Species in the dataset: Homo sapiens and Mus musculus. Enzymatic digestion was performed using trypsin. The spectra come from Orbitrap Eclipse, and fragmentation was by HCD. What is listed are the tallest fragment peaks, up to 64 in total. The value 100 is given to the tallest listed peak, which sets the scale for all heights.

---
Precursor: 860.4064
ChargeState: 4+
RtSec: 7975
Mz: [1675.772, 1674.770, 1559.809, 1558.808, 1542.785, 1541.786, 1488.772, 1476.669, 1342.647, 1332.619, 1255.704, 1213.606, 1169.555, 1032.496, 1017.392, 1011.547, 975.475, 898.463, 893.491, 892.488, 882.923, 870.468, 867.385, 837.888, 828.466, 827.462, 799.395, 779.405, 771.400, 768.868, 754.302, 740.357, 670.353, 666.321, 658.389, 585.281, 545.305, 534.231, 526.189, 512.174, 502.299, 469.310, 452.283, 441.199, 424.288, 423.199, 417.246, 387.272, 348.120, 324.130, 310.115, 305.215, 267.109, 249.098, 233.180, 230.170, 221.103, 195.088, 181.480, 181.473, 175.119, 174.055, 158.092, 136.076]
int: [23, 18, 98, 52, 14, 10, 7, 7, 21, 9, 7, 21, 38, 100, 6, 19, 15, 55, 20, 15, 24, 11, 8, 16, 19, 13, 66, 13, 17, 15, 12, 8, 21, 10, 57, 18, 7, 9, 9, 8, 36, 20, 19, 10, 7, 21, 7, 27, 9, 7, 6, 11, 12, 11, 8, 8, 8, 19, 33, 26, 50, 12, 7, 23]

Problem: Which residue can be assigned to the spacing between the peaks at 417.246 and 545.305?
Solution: Measured gap 128.059 versus residue mass 128.059: a match to glutamine (Q).

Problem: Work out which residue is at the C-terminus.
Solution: Arginine, R.

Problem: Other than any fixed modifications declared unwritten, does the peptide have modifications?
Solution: Yes, report a TMTpro tag on the N-terminus and dioxidation on W2.

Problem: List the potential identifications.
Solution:
1. (+304.21)-FW(+31.99)EVISDEHGIDPTGSYHGDSDLQLER - 0.90

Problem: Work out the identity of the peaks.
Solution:
y9: 1032.496
b3: 799.395
y5: 658.389
b4: 898.463
y1: 175.119
y10: 1169.555
b12^2+: 882.923
imm Y: 136.076
y15 M+1: 1675.772
b2: 670.353
b7: 1213.606
b8: 1342.647
internal HGID: 423.199
b5: 1011.547
internal HG: 195.088
b1: 452.283
y10^2+: 585.281
y15: 1674.770
a3: 771.400
y15^2+: 837.888
y8: 975.475
b10^2+: 768.868
internal EH: 267.109
a4: 870.468
internal EH-H2O: 249.098
tag ion: 305.215
internal W(+31.99)E: 348.120
y11: 1332.619
b9^2+: 740.357
y4: 545.305
y3: 417.246
a1: 424.288
internal EHG: 324.130
y13: 1476.669
y1-NH3: 158.092
internal HGD: 310.115

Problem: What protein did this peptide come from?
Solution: Tubulin beta-2A chain (TUBB2A, Q13885, Homo sapiens), residues 20 to 46; the same sequence is also encoded elsewhere (other genes: 1).

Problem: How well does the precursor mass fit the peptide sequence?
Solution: The theoretical value, m/z 860.4066, yields a relative error of -0.2 ppm.

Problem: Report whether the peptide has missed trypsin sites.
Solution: Missed sites: 0.

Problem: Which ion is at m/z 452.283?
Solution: At m/z 452.283 the ion is b1, which denotes the first residue (F), charge 1+.